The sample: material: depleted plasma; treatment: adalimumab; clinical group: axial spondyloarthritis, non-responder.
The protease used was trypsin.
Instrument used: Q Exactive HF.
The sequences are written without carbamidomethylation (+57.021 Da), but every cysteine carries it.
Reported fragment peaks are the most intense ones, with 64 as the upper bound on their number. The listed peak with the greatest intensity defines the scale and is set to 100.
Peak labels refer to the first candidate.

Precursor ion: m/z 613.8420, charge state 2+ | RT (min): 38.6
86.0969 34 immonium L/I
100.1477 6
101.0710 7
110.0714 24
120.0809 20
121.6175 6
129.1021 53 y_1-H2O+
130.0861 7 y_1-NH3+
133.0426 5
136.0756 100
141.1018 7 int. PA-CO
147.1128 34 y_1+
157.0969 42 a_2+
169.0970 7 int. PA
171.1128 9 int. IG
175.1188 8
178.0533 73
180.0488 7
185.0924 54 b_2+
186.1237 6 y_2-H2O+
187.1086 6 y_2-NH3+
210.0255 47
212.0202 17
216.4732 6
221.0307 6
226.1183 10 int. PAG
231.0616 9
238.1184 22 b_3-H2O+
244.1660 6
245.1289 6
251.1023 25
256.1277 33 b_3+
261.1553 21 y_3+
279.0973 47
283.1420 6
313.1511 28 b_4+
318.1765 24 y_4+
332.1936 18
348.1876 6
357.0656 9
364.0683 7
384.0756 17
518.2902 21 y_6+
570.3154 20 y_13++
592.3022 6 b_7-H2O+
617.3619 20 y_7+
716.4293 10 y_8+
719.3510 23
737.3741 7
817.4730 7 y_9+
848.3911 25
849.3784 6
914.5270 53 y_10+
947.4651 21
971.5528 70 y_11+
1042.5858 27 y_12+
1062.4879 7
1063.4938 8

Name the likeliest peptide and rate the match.
1. SPAGPTVVSIGGGK: confident

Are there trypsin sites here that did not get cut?
Missed cleavages: none.